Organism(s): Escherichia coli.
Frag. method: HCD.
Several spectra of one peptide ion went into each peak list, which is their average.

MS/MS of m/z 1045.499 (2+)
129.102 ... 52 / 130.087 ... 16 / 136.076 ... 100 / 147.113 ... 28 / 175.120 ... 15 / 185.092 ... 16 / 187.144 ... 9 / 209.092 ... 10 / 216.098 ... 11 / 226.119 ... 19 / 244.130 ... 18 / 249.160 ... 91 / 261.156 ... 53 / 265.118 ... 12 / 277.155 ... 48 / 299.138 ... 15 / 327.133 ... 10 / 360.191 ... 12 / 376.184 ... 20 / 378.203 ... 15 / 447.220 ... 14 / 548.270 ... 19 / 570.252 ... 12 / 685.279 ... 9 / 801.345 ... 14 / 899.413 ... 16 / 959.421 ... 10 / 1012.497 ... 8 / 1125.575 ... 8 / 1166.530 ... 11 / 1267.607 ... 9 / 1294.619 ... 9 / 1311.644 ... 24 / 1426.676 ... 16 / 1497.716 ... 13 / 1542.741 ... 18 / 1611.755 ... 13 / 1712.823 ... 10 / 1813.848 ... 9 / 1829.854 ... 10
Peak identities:
147.113	y1
261.156	y2
376.184	y3
447.220	y4
548.270	y5
685.279	y6
899.413	y8
1012.497	y9
1125.575	y10
1311.644	y12
1426.676	y13
1497.716	y14
1611.755	y15
1712.823	y16
1813.848	y17
277.155	b2
378.203	b3
1542.741	b14
1829.854	b17
129.102	y1-H2O
130.087	y1-NH3
244.130	y2-NH3
1294.619	y12-NH3
360.191	b3-H2O
249.160	a2
216.098	int(TN)
265.118	int(YT)
136.076	imm. Y
Ranking:
- LYTTNADGELITIDTADNK plus a sodium ion in place of a proton (+21.982 Da), site not determined (confidence 99%)